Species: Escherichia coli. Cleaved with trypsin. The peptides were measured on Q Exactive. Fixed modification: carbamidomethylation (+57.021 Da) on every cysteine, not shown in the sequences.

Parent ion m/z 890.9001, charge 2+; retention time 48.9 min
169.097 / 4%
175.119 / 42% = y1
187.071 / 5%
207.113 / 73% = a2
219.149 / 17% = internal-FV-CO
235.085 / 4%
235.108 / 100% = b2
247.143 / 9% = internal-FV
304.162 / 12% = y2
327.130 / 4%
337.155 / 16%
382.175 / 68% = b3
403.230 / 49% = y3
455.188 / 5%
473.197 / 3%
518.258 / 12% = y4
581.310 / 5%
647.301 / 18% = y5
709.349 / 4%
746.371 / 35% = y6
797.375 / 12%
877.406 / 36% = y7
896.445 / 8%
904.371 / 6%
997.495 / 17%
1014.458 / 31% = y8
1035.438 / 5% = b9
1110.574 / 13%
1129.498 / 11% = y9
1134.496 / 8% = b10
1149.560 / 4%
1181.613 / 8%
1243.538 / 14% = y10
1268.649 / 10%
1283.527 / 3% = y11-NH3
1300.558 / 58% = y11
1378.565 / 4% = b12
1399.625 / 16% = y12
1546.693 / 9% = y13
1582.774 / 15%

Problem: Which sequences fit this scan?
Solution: SFFVGNDHMVEDVER (very strong, 99%)